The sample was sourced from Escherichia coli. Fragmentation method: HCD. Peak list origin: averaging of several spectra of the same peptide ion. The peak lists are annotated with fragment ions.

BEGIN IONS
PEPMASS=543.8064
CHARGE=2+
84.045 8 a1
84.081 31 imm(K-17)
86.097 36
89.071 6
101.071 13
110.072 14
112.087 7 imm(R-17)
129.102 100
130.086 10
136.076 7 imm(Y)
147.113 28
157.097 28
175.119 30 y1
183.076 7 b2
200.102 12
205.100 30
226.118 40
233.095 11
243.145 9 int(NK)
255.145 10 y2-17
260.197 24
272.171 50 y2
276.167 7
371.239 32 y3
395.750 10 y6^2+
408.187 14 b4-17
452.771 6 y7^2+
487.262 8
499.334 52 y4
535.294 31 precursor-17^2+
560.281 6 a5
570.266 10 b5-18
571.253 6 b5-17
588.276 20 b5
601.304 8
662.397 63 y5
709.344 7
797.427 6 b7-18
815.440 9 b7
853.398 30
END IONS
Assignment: Q(pyro)ANKYKVPR (0.99)
PTMs: cyclisation to pyroglutamate on Q1
Monoisotopic mass: 1085.5982 Da
Matched intensity: 51%
Bond coverage: 7 of 8
Protein match: Elongation factor G (fusA, P0A6M8)
Taxon: Escherichia coli
Order not fixed by the main ion series: Q1-A2